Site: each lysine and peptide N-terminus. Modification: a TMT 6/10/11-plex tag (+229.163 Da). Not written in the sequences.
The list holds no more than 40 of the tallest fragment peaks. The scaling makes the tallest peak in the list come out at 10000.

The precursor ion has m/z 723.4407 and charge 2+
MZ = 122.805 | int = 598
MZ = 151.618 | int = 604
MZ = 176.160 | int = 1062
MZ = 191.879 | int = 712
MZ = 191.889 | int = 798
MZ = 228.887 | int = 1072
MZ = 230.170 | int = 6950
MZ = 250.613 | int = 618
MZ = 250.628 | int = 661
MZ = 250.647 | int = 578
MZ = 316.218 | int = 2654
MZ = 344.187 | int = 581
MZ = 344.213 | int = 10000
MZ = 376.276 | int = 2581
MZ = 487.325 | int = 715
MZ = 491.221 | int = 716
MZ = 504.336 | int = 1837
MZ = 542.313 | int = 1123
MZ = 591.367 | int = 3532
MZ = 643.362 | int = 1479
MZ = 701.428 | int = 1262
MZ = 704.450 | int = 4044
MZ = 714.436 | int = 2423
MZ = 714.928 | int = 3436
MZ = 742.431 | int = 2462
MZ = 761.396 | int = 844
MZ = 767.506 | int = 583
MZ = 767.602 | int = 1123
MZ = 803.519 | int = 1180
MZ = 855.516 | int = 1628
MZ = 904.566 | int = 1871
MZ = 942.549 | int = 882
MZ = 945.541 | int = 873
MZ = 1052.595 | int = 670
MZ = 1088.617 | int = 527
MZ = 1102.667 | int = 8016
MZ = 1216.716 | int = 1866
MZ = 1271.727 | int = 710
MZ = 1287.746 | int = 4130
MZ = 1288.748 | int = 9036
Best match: NPTTVLSQK (99%)
Modified residues: only the fixed ones
Elemental formula: C58[13C]8H114N14[15N]2O19
Mass error: +0.9 ppm
Explained intensity: 66%
Bonds covered: 7 of 8
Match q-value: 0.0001
Order not fixed by the main ion series: P2-T3
Marked peaks: b1 = 344.213; y8 = 1102.667; intact tag = 230.170; y4 = 704.450; y3 = 591.367; precursor-NH3^2+ = 714.928; a1 = 316.218; y1 = 376.276; b5 = 742.431; precursor-H2O^2+ = 714.436; y6 = 904.566; y2 = 504.336; b6 = 855.516; b4 = 643.362; y5 = 803.519; b3 = 542.313; b7 = 942.549; b8-H2O = 1052.595

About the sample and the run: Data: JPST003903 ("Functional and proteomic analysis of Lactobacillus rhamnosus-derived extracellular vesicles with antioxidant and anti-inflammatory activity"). The sample was sourced from Lacticaseibacillus rhamnosus. Conditions of this sample: strain: BS-Pro-8 (KCTC 15876BP); material: bacterial vesicles (extracellular vesicles and cell-derived vesicles, pooled); method: TMT 6-plex, nano-LC C18, Orbitrap Exploris 480; tmt channels: extracellular vesicles and cell-derived vesicles. Enzyme used for proteolysis: trypsin. Dissociation method: HCD.